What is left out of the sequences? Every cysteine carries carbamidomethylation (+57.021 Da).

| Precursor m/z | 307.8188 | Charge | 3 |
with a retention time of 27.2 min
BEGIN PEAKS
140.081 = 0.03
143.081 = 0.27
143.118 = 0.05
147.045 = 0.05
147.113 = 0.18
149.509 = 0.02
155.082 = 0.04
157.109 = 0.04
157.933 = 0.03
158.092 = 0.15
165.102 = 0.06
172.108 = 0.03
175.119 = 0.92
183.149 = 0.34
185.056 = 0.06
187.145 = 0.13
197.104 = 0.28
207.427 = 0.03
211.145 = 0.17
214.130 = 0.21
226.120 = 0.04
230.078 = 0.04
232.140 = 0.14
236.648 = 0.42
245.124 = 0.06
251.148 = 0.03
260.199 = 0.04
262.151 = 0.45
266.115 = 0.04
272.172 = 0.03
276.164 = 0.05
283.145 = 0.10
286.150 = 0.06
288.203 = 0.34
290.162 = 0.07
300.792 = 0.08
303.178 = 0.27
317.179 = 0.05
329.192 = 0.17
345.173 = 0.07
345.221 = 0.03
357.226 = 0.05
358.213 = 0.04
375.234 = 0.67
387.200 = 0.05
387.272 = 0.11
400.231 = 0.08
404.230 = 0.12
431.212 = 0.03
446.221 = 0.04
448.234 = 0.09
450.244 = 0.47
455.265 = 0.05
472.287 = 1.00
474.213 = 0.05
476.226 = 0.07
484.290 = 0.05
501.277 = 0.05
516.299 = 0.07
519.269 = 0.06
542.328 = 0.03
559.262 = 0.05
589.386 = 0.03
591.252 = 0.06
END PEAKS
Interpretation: GRMECIR, secure, 98%
PTMs: only the fixed ones
Share of listed intensity explained: 26%
Bond coverage: 5 of 6
Neutral mass: 920.435 Da
Order not shown by the fragments: G1-R2
Assigned peaks: 175.12: y1, 288.20: y2, 448.23: y3, 214.13: b2, 345.17: b3, 474.21: b4, 157.11: y1-H2O, 158.09: y1-NH3, 431.21: y3-NH3, 559.26: y4-H2O, 197.10: b2-NH3, 317.18: a3, 446.22: a4

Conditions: Sample organism: Rattus norvegicus. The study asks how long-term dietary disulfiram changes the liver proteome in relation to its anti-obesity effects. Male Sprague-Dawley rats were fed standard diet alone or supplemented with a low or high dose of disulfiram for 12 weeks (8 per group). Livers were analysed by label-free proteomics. Experimental condition: strain: Sprague-Dawley; material: liver; treatment: disulfiram; dose: 100 mg/kg body weight; medium: standard diet; time: 12 weeks. The enzyme used for digestion was trypsin. Spectra were recorded on Q Exactive using HCD fragmentation.